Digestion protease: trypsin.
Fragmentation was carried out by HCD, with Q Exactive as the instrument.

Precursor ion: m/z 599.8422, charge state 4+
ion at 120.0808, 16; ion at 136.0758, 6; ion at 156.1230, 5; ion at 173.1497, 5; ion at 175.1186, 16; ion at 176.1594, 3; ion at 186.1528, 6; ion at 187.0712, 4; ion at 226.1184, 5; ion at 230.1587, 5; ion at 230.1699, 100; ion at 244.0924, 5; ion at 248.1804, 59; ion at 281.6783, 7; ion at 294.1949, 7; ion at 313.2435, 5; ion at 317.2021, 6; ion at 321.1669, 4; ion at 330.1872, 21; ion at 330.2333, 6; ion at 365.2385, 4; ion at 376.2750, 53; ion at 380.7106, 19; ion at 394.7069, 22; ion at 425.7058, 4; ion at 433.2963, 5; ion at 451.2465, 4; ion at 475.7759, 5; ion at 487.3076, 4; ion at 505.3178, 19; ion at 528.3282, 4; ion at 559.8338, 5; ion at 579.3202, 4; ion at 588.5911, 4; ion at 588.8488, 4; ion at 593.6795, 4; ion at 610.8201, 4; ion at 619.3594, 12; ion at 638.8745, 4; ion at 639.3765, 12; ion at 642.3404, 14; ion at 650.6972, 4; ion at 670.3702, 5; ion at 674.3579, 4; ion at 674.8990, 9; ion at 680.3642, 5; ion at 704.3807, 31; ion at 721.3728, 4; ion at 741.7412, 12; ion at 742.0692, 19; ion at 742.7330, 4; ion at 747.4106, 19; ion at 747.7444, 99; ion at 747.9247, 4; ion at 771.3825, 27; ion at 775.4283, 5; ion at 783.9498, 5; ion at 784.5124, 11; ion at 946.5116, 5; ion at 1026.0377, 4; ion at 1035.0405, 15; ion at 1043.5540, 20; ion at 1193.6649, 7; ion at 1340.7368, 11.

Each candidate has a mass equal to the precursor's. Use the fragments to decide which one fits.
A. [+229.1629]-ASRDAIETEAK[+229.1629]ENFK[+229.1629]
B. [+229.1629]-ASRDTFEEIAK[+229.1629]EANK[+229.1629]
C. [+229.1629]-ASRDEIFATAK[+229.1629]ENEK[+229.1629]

C, namely [+229.1629]-ASRDEIFATAK[+229.1629]ENEK[+229.1629]. Matched b and y ion counts: 4 for A, 5 for B and 13 for C.

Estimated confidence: 99%
Explained peaks: F immonium (120.08); tag ion (230.17); b(4)++ (330.19); y(1) (376.28); b(5)++ (394.71); b(6)++ (451.25); y(2)-H2O (487.31); y(2) (505.32); y(6)++ (588.85); b(9)++ (610.82); y(3) (619.36); y(7)++ (639.38); b(4)-NH3 (642.34); y(13)+++ (670.37); b(14)+++ (674.36); y(8)++ (674.90); b(5)-NH3 (771.38); b(13)++ (946.51)